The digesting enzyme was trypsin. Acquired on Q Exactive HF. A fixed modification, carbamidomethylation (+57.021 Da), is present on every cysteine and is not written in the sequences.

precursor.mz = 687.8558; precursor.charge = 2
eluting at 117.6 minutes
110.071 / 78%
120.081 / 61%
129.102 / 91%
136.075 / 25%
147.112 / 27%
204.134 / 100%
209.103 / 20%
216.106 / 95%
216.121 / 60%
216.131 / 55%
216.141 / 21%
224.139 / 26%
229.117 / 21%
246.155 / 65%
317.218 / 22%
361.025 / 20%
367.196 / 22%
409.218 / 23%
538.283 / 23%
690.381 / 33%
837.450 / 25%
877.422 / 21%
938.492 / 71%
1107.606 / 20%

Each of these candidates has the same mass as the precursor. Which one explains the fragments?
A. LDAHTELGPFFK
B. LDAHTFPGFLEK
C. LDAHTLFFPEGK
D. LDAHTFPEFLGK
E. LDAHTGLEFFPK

Answer: D
b and y ion matches: 5 for A, 6 for B, 6 for C, 8 for D and 5 for E.

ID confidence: confident
Fragment annotation:
147.112 y1
204.134 y2
317.218 y3
690.381 y6
837.450 y7
938.492 y8
538.283 y9^2
229.117 b2
129.102 y1-18
209.103 internal AH
110.071 imm. H
120.081 imm. F